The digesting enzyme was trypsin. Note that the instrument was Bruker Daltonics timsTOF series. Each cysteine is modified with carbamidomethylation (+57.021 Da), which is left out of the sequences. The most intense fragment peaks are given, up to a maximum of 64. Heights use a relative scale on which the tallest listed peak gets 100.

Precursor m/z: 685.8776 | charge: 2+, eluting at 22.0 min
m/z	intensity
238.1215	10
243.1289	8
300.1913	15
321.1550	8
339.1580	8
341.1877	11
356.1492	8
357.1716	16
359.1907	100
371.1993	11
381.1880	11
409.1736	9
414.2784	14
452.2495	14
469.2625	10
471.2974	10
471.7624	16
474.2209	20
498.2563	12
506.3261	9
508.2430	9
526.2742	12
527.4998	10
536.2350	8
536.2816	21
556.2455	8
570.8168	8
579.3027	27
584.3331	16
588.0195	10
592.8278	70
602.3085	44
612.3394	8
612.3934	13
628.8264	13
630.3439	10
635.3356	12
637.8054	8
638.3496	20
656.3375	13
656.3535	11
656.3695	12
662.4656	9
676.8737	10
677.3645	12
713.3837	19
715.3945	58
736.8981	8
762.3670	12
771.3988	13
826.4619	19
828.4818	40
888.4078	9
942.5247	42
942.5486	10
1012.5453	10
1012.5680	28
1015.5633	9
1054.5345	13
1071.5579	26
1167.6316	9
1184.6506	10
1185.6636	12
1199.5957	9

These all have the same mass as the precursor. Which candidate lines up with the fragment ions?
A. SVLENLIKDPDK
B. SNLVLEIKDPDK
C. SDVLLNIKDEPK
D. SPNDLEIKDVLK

It's A: SVLENLIKDPDK.

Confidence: high, 99%
Interpreted peaks: 300.1913 b3 | 341.1877 y3-H2O | 359.1907 y3 | 471.7624 y8++ | 474.2209 y4 | 536.2816 y9++ | 592.8278 y10++ | 602.3085 y5 | 638.3496 b6-H2O | 656.3535 b6 | 676.8737 parent-H2O++ | 677.3645 parent-NH3++ | 715.3945 y6 | 828.4818 y7 | 942.5247 y8 | 1012.5680 b9 | 1054.5345 y9-NH3 | 1071.5579 y9 | 1167.6316 y10-NH3 | 1184.6506 y10 | 1185.6636 y10 M+1